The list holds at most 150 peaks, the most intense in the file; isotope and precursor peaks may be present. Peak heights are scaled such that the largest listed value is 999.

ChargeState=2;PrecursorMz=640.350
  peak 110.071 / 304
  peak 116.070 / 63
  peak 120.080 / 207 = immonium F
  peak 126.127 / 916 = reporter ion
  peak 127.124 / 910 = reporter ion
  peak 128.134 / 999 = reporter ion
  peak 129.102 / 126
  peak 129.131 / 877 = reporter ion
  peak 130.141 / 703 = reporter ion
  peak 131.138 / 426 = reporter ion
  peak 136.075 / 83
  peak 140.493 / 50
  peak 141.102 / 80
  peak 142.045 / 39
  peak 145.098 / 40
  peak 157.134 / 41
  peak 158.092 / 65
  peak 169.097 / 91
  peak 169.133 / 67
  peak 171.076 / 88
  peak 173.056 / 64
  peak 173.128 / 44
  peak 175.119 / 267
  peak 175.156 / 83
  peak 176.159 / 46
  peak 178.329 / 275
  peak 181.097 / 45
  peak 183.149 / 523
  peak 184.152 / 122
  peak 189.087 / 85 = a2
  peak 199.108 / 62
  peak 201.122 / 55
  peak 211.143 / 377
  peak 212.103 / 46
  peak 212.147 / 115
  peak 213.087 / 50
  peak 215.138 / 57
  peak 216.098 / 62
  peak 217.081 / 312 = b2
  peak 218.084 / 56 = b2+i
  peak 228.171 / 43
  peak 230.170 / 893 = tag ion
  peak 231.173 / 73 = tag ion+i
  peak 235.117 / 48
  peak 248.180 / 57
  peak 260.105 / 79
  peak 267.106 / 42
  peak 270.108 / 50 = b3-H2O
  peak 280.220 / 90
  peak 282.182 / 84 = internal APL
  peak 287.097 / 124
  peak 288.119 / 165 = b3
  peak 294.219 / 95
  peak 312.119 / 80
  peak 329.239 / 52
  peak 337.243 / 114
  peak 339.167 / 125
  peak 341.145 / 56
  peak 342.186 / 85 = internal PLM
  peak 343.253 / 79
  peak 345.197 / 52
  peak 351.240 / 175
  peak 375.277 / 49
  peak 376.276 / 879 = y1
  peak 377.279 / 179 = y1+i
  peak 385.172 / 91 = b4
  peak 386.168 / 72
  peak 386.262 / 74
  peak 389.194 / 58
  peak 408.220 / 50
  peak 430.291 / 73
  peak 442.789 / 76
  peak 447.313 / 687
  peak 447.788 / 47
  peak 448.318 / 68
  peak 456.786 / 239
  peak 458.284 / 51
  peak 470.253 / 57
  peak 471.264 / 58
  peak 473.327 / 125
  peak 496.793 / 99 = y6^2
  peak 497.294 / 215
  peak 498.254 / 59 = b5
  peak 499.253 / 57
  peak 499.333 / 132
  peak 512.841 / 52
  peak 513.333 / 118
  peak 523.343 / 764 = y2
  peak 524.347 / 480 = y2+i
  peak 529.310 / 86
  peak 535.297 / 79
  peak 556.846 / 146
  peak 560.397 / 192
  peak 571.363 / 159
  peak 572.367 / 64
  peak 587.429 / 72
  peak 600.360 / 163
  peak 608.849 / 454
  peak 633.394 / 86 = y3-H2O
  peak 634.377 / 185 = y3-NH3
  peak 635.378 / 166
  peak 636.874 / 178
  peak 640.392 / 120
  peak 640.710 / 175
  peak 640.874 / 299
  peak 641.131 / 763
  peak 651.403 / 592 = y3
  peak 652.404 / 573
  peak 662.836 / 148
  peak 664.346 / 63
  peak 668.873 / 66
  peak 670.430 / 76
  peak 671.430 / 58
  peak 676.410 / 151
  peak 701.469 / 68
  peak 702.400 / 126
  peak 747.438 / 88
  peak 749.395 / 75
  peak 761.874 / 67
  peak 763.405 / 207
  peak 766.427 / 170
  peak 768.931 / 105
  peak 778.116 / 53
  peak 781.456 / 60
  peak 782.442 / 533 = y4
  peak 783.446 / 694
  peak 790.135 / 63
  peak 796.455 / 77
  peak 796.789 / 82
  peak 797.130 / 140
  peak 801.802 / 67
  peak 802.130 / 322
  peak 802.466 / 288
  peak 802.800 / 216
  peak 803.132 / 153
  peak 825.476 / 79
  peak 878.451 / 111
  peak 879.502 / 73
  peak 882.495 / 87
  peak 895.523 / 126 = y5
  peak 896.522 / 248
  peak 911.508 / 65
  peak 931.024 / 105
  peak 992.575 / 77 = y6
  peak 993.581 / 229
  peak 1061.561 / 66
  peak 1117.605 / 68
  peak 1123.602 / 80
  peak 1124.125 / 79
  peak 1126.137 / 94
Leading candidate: TDAPLMQFK(tmt) (confident)
Mods: a TMT 6/10/11-plex tag on K9 | Chemical formula: C55[13C]4H95N12[15N]O16S | Explained intensity: 41% | Cleavages seen: 7 of 8 | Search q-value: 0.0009 | Taxon: Homo sapiens | Measured neutral mass: 1278.685 Da

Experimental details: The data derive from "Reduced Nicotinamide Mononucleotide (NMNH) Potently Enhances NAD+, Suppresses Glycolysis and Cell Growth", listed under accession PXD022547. Organism: Homo sapiens. Sample conditions: material: cultured cells. The protease used was trypsin. Setup: Orbitrap Fusion Lumos, HCD.